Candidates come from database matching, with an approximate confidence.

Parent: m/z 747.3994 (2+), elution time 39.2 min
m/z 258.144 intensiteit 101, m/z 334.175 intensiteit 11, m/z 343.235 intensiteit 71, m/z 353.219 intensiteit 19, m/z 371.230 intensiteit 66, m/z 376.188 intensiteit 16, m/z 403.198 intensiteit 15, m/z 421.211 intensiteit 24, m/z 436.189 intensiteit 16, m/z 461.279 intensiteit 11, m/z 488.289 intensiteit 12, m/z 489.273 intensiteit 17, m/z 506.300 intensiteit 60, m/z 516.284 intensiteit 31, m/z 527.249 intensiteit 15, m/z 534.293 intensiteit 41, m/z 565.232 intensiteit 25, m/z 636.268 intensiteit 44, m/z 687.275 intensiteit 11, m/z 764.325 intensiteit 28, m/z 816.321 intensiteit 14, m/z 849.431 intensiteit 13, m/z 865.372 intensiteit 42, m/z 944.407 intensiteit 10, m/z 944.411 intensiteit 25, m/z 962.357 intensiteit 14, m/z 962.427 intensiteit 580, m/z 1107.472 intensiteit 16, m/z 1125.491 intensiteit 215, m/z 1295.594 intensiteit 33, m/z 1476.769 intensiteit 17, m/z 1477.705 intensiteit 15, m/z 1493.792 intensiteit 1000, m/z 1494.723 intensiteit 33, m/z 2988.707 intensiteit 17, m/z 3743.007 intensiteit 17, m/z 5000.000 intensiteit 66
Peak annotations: 849.431 (y7), 1493.792 (parent)
Top candidate: LREFVNNEAFVR
Confidence in the match: toss-up, 60%
Other candidates: VSAYLTWINSIIN [long shot, 20%]
The evidence is split between these peptides.
Neutral mass: 1492.784 Da
Likely co-fragmented peptide: SLGLYPTQAEC[Carbamidomethyl]EK (2+, m/z 748.36): 258.144 (b3), 371.230 (b4), 436.189 (y3), 534.293 (b5), 565.232 (y4), 636.268 (y5), 764.325 (y6), 865.372 (y7), 962.427 (y8), 1125.491 (y9), 1295.594 (y11)

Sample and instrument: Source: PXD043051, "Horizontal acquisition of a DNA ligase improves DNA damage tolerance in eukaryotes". Taxonomy: Adineta vaga. For digestion, trypsin was used. Measured on timsTOF Pro.